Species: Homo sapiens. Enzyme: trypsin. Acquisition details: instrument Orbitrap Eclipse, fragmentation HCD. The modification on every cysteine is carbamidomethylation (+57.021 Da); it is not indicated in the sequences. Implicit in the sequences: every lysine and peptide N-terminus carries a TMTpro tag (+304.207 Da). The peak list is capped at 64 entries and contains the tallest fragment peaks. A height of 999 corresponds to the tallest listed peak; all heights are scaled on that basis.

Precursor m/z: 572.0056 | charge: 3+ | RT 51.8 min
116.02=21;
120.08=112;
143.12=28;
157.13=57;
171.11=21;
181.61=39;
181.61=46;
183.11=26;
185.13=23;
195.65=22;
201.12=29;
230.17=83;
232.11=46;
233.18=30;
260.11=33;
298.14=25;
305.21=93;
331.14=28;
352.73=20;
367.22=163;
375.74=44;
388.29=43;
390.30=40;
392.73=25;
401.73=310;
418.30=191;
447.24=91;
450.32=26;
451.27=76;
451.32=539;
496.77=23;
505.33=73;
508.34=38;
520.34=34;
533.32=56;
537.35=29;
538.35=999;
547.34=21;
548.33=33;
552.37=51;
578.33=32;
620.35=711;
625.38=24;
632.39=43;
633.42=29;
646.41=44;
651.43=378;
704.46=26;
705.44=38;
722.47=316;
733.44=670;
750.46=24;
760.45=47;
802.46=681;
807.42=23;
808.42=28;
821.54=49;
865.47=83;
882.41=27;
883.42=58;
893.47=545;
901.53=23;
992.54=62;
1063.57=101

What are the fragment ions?
451.32 = y1 +K; 538.35 = y2 +S; 651.43 = y3 +L; 722.47 = y4 +A; 821.54 = y5 +V; 418.30 = b1 +I; 505.33 = b2 +S; 620.35 = b3 +D; 733.44 = b4 +L; 893.47 = b5 +C; 992.54 = b6 +V; 1063.57 = b7 +A; 520.34 = y2-H2O; 633.42 = y3-H2O; 704.46 = y4-H2O; 705.44 = y4-NH3; 352.73 = y4-H2O++; 390.30 = a1; 865.47 = a5; 143.12 = int(VA-CO); 157.13 = int(AL-CO); 171.11 = int(VA); 183.11 = int(LS-H2O); 185.13 = int(AL); 201.12 = int(LS); 232.11 = int(CV-CO); 260.11 = int(CV); 331.14 = int(CVA); 305.21 = cleaved tag

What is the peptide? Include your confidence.
ISDLCVALSK (prob. 0.99)

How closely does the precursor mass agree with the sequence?
Taking 572.0070 as the calculated m/z, the error equals -2.5 ppm.

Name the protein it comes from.
Ubiquitin carboxyl-terminal hydrolase 11 (USP11, P51784), residues 522 to 531.

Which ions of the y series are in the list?
y1, y2, y3, y4 and y5.

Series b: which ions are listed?
b1, b2, b3, b4, b5, b6 and b7.